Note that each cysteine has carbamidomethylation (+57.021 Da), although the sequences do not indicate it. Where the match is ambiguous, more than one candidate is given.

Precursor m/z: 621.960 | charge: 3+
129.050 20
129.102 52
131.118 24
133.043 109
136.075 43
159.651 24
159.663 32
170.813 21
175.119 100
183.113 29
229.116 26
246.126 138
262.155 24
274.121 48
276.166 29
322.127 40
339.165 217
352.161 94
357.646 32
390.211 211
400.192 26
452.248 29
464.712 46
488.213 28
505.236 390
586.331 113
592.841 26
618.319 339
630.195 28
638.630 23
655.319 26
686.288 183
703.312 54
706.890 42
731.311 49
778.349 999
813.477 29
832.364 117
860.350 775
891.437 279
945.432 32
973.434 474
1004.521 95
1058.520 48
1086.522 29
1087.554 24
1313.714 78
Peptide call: AD(-18.01)RDQYELLCLDNTR, probability 0.40; ADRD(-18.01)QYELLCLDNTR, probability 0.40
Too few site-determining ions to place the modification firmly.
Taxon: Homo sapiens
Precursor neutral mass: 1862.858 Da
Identified fragments under the best match: 175.119: y1, 276.166: y2, 390.211: y3, 505.236: y4, 618.319: y5, 778.349: y6, 891.437: y7, 1004.521: y8, 731.311: b6, 860.350: b7, 973.434: b8, 1086.522: b9, 488.213: y4-NH3, 357.646: b6-NH3++, 703.312: a6, 1058.520: a9, 229.116: int LD, 246.126: int LC-CO, 274.121: int LC, 400.192: int RDQ, 133.043: imm(C(cam)), 136.075: imm(Y)

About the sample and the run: The specimen is from Homo sapiens. The sample: material: cerebrospinal fluid. The proteins underwent trypsin digestion. The peptides were measured on Q Exactive. Fragments with a clear isotope pattern were recalculated as singly charged ions.